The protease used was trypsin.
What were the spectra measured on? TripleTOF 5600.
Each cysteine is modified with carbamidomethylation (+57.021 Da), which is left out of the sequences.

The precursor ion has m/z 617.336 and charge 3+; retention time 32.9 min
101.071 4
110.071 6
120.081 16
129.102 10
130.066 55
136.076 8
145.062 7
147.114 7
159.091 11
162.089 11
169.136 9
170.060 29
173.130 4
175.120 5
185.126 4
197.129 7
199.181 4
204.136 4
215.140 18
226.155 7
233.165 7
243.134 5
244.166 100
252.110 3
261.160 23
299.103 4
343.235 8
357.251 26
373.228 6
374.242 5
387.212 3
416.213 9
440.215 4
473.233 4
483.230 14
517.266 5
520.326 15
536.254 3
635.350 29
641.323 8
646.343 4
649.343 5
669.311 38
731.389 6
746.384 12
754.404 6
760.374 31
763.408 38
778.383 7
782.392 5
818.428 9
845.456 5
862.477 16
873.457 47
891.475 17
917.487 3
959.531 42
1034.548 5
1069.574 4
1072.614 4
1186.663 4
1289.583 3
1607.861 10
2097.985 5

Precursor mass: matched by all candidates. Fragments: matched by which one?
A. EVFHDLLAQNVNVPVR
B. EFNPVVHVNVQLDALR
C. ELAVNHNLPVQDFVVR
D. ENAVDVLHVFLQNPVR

ELAVNHNLPVQDFVVR (C).

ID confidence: 99%
Marked peaks: y1 at 175.120, y4 at 520.326, y5 at 635.350, y6 at 763.408, y7 at 862.477, y8 at 959.531, y9 at 1072.614, y10 at 1186.663, y14 at 1607.861, b2 at 243.134, b7 at 778.383, b8 at 891.475, y6-NH3 at 746.384, y7-NH3 at 845.456, b7-H2O at 760.374, b8-H2O at 873.457, b10-H2O at 1069.574, a2 at 215.140, internal LA at 185.126, internal PV at 197.129, internal NH at 252.110, internal PVQD at 440.215, Imm-Q at 101.071, Imm-H at 110.071, Imm-F at 120.081